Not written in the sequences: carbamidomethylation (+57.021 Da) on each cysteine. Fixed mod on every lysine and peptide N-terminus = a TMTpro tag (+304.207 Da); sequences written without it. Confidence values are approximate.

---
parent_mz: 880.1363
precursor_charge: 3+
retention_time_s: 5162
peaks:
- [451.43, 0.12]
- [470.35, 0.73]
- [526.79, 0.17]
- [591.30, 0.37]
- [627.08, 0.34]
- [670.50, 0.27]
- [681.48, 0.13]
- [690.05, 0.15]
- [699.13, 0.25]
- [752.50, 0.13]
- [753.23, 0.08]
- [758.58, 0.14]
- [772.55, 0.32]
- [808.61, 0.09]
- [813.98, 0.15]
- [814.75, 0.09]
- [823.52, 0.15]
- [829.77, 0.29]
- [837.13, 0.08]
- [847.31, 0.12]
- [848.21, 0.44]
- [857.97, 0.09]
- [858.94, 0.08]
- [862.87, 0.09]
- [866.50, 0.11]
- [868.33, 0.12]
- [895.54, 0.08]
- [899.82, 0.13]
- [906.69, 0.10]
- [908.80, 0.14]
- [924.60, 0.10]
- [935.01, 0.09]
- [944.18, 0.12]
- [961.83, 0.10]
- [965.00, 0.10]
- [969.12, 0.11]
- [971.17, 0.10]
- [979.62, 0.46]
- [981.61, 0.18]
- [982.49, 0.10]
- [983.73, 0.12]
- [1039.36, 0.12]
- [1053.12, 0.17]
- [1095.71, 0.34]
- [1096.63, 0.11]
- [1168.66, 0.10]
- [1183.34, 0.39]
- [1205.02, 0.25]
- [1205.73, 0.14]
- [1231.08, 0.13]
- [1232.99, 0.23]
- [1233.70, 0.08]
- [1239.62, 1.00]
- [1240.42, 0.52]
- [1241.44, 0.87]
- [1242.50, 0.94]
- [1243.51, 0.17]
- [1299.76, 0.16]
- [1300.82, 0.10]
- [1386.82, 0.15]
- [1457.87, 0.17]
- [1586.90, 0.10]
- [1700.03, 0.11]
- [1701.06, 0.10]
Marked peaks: 681.48 [y(5)]; 752.50 [y(6) +A]; 823.52 [y(7) +A]; 924.60 [y(8) +T]; 981.61 [y(9) +G]; 1095.71 [y(10) +N]; 1299.76 [y(12) +GF]; 1386.82 [y(13) +S]; 1457.87 [y(14) +A]; 1586.90 [y(15) +E]; 1700.03 [y(16) +I]; 470.35 [b(3)^2 +SKD]; 591.30 [b(5)^2 +IE]; 627.08 [b(6)^2 +A]; 670.50 [b(7)^2 +S]; 699.13 [b(8)^2 +G]; 772.55 [b(9)^2 +F]; 829.77 [b(10)^2 +N]; 857.97 [b(11)^2 +G]; 908.80 [b(12)^2 +T]; 944.18 [b(13)^2 +A]; 979.62 [b(14)^2 +A]; 1053.12 [b(15)^2 +F]; 1183.34 [b(17)^2 +ME]; 1232.99 [b(18)^2 +V]; 982.49 [y(9) 13C]; 1096.63 [y(10) 13C]; 1300.82 [y(12) 13C]; 1701.06 [y(16) 13C]
Best match: SKDIEASGFNGTAAFMEVR
Probability: 0.99
Next best: none
Formula: C103[13C]14H186N26[15N]4O36S
Monoisotopic mass: 2637.3718 Da
Error: +5.8 ppm
Explained intensity: 46%
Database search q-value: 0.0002
From protein: Rho GTPase-activating protein 30 (ARHGAP30, Q7Z6I6)
Precursor neutral mass: 2637.387 Da

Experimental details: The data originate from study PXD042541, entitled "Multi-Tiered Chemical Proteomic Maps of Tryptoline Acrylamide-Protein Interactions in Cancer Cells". Sampled organism(s): Homo sapiens. The sample: strain: Ramos; material: cells. Peptides were generated by digestion with trypsin. Fragmentation technique: CID. MS2 resolution: low (0.5 m/z tolerance).